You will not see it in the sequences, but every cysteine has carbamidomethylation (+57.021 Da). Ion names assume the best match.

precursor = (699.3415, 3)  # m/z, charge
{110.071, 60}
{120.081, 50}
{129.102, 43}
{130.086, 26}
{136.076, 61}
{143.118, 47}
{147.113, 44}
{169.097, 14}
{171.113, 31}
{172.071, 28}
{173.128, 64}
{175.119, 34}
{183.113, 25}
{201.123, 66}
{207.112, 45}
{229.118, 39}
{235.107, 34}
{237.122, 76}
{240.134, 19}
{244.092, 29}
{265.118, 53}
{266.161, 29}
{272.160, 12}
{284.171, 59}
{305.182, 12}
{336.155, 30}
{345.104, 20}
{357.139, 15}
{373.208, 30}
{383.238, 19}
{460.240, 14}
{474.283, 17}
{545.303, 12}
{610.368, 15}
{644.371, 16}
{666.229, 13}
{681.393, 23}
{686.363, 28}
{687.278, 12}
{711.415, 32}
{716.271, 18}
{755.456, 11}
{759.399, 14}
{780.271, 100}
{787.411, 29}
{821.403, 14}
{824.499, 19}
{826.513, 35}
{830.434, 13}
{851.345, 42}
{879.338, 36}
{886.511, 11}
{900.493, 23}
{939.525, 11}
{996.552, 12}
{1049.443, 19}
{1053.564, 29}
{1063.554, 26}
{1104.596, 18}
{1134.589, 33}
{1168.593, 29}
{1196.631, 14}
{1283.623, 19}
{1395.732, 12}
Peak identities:
y1 147.113
y3 373.208
y4 460.240
y7 821.403
y10 1104.596
b5 666.229
b6 780.271
b7 879.338
b9 1049.443
y1-H2O 129.102
y1-NH3 130.086
b6-CH4SO 716.271
a7 851.345
H immonium 110.071
F immonium 120.081
Peptide candidates:
- HM(ox)N(deam)HENVIGLLDVFSPEK, probability 0.75
- HM(ox)NHEN(deam)VIGLLDVFSPEK, probability 0.15
The fragments leave the site open.
Neutral mass: 2095.003 Da

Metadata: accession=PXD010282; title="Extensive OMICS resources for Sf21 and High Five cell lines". The study covers Spodoptera frugiperda and Trichoplusia ni. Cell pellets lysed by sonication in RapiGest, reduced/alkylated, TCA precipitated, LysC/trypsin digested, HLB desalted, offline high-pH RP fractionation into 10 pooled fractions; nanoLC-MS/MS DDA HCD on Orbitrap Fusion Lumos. Experimental condition: strain: Sf21; material: cells; extract: tryptic peptides, high pH reversed-phase prefractionated; method: MaxQuant Andromeda peak list, HCD FTMS. The protease here was trypsin. Peaks come from MaxQuant's processed lists, in which most multiply charged fragments are given as 1+.